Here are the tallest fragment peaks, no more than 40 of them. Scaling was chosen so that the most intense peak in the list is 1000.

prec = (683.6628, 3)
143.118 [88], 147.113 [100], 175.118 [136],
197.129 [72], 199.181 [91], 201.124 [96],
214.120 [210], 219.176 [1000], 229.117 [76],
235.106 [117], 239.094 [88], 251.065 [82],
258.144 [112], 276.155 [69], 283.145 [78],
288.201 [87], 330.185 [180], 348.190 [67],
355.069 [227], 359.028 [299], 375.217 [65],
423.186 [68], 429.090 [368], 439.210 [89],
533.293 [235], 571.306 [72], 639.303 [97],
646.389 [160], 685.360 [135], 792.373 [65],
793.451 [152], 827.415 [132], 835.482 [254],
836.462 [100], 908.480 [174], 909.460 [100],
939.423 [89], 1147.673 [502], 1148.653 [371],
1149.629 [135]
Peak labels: 147.113 y(1) +K, 276.155 y(2) +E, 375.217 y(3) +V, 533.293 y(5) +SA, 646.389 y(6) +I, 793.451 y(7) +F, 908.480 y(8) +D, 258.144 y(2)-H2O, 283.145 a(2)
Best hit: FYQAEMEELDFISAVEK
Est. probability: 90%
Modified residues: none
Elemental formula: C93H137N19O31S
Error: +10.6 ppm
Matched intensity: 17%
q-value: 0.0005
Neutral mass: 2047.967 Da
Order not fixed by the main ion series: F1-L9, S13-A14

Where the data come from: The sample analysed here came from Homo sapiens. Sample conditions: material: kidney biopsy, formalin-fixed paraffin-embedded; clinical group: focal segmental glomerulosclerosis (children). Digestion protease: trypsin. The fragmentation method was HCD, and the measurements were made on Q Exactive HF.